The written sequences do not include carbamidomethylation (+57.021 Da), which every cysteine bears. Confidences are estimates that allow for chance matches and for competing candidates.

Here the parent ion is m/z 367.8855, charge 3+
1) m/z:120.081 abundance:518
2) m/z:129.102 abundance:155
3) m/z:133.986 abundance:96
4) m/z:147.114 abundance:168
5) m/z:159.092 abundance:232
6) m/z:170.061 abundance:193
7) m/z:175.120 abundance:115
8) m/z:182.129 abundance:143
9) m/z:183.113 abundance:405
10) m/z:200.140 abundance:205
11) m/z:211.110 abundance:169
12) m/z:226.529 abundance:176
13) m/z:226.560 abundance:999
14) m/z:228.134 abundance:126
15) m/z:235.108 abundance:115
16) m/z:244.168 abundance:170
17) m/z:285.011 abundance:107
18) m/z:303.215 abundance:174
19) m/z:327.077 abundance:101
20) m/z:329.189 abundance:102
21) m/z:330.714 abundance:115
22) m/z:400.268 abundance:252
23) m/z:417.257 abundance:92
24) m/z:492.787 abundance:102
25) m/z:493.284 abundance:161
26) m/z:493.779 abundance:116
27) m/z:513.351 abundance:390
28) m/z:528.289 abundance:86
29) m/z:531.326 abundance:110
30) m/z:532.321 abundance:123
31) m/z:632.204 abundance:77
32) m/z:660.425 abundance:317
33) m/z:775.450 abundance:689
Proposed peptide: VQVDFIRPK - very high, 99%
Mods: none; Formula: C51H84N14O13; Calculated mass: 1100.6342 Da; Mass error: +0.4 ppm; Share of listed intensity explained: 50%; Cleavages seen: 7 of 8; Protein: Transcription factor (FOMPIDRAFT_1038218, S8DUM3); Location: 406-414; Precursor neutral mass: 1100.635 Da
Interpreted peaks:
120.081,F immonium
129.102,y1-H2O
147.114,y1
200.140,a2
211.110,b2-NH3
228.134,b2
244.168,y2
330.714,y5 2+
400.268,y3
492.787,y8-H2O 2+
493.284,y8-NH3 2+
513.351,y4
660.425,y5
775.450,y6

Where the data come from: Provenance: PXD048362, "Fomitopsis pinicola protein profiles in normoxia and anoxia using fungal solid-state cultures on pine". The sample material stems from Fomitopsis pinicola. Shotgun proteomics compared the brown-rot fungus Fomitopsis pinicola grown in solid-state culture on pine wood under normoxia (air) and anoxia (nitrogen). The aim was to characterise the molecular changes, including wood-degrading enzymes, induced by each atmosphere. Proteolysis: trypsin. Instrument for these spectra: Orbitrap Exploris 480.